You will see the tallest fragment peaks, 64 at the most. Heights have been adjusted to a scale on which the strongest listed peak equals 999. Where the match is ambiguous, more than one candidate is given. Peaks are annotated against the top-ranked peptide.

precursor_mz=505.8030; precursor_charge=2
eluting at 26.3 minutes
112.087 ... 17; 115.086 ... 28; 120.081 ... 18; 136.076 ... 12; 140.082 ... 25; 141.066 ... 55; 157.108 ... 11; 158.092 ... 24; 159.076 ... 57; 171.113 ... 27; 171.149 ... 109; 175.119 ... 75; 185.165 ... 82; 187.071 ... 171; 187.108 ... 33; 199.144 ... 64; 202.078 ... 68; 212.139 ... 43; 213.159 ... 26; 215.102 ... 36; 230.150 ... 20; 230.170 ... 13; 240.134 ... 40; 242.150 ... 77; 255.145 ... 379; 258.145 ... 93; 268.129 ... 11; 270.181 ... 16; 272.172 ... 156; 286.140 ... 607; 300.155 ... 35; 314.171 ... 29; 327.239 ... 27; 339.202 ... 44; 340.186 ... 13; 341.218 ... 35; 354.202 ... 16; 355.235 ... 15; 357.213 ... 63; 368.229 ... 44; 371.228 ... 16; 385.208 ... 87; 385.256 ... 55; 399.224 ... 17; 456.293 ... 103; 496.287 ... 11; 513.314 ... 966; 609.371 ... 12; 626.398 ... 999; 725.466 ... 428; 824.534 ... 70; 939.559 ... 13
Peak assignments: 112.087 (immonium R-17), 157.108 (y1-18), 158.092 (y1-17), 159.076 (a2), 171.113 (int IG), 171.149 (int VV-28), 175.119 (y1), 185.165 (int VI-28), 187.071 (b2), 187.108 (int DV-28), 199.144 (int VV), 213.159 (int VI), 215.102 (int DV), 242.150 (int IGA), 255.145 (y2-17), 258.145 (a3), 268.129 (b3-18), 270.181 (int VIG), 272.172 (y2), 286.140 (b3), 314.171 (int DVV), 339.202 (int GALP), 341.218 (int VIGA), 355.235 (int IGAL), 357.213 (a4), 368.229 (y3-17), 385.208 (b4), 385.256 (y3), 456.293 (y4), 496.287 (y5-17), 513.314 (y5), 609.371 (y6-17), 626.398 (y6), 725.466 (y7), 824.534 (y8), 939.559 (y9)
Putative IDs:
1. ADVVIGALPR	confident, 99%
Modified residues: none
Elemental formula: C45H79N13O13
Explained intensity: 92%
Backbone bonds with an ion: 9 of 9
Residues the ladder does not order: none

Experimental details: Sample organism: Chryseobacterium sp. P567. Conditions of this sample: strain: WX1; material: cells; time: 24 h; medium: doxycycline degradation medium. Digestion enzyme: trypsin. Acquired on Orbitrap Exploris 480 with HCD.